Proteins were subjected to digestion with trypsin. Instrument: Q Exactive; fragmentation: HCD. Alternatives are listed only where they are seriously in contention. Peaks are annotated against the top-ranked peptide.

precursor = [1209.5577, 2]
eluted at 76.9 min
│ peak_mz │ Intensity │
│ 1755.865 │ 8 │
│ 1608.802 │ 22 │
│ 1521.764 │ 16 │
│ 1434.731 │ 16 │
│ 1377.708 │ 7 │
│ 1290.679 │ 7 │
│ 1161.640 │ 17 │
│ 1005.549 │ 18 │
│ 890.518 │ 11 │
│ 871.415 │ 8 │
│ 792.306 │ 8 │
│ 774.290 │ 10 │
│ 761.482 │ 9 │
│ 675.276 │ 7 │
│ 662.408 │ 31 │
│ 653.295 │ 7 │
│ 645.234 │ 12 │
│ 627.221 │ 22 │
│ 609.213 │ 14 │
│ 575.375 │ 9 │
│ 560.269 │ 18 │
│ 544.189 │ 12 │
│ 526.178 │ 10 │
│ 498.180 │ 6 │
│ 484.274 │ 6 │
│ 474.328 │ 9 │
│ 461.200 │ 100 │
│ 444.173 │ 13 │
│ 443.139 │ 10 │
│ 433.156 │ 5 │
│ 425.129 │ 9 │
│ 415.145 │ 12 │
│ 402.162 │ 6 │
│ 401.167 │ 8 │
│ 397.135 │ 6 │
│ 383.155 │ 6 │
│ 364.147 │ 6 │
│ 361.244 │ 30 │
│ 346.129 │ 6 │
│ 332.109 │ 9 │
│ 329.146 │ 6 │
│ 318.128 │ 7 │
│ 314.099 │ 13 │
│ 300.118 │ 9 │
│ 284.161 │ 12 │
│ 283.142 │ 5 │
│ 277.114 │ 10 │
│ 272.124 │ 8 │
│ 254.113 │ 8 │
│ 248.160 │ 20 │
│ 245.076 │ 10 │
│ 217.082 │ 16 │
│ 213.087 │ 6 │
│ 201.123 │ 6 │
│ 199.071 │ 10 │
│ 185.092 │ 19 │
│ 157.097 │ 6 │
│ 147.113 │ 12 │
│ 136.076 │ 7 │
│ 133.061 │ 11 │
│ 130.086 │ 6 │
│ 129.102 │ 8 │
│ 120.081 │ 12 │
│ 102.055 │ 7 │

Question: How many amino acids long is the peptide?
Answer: Residue count: 23.

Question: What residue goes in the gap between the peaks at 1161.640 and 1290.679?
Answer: It works out to 129.039, which fits glutamate (E) (residue mass 129.043).

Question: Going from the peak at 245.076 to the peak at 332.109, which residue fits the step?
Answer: Observed difference: 87.033. Matching residue: serine (S). Residue mass: 87.032.

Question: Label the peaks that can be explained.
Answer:
- a1+, 102.055
- immonium F, 120.081
- y1-H2O+, 129.102
- y1-NH3+, 130.086
- y1+, 147.113
- internal-GV, 157.097
- a2+, 217.082
- b2+, 245.076
- y2+, 248.160
- internal-GVD, 272.124
- internal-SET-H2O, 300.118
- b3-H2O+, 314.099
- internal-SET, 318.128
- b3+, 332.109
- y3+, 361.244
- internal-EGVD, 401.167
- internal-DSET, 433.156
- b4-H2O+, 443.139
- y4+, 474.328
- b5-H2O+, 544.189
- y5+, 575.375
- b6-H2O+, 645.234
- y6+, 662.408
- y7+, 761.482
- b7-H2O+, 792.306
- y8+, 890.518
- y9+, 1005.549
- y11+, 1161.640
- y12+, 1290.679
- y13+, 1377.708
- y14+, 1434.731
- y15+, 1521.764
- y16+, 1608.802
- y17+, 1755.865

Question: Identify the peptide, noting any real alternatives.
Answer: EDSETTFSSGSEGVDEVSTILTK
Estimated confidence: secure, 99%
Close rivals: none

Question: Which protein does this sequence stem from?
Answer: RH03791p (CG4887, Q8SZM4), residues 366 to 388; number of other genes with the same peptide: 1.

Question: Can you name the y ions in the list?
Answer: y1, y2, y3, y4, y5, y6, y7, y8, y9, y11, y12, y13, y14, y15, y16 and y17.

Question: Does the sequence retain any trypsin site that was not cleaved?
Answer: Zero missed sites.

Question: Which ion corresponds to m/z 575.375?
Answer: The peak at m/z 575.375 is the ion y5+, which here means the last 5 residues (TILTK), charge 1+.